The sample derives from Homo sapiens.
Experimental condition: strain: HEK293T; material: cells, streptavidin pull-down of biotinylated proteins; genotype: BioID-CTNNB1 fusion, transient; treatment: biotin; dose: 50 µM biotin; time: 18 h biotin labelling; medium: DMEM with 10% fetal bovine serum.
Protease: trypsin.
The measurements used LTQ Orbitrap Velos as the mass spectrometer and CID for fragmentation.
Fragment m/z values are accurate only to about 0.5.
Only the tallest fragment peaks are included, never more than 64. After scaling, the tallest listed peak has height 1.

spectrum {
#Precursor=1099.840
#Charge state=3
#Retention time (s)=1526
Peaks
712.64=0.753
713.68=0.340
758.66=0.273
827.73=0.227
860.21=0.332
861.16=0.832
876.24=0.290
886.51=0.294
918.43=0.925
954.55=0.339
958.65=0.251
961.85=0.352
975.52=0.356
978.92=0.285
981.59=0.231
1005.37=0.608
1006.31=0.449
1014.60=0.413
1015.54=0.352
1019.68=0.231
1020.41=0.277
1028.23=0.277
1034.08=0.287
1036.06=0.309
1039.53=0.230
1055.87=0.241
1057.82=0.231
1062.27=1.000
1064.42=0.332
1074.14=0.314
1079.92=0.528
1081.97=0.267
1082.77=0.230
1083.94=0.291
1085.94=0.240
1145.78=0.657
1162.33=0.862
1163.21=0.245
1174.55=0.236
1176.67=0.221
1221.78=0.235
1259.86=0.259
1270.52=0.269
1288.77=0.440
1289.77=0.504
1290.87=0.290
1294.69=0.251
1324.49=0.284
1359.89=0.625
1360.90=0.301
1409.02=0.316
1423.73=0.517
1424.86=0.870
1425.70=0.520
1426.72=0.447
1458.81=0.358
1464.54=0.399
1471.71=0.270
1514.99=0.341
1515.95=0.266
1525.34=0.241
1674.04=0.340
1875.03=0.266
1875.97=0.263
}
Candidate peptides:
1. FTEQVEAAVEALSSDPAQPMDEN(deam)EFIDASR - 0.60
2. FTEQVEAAVEALSSDPAQ(deam)PMDENEFIDASR - 0.20
Interpreted peaks for the leading candidate: y12 at 1424.86; y15 2+ +PAQ at 861.16; y16 2+ +D at 918.43; y17 2+ +S at 961.85; y18 2+ +S at 1005.37; y19 2+ +L at 1062.27; y21 2+ +EA at 1162.33; y28 2+ at 1525.34; b9 at 975.52; b12 +EAL at 1288.77; b9-NH3 at 958.65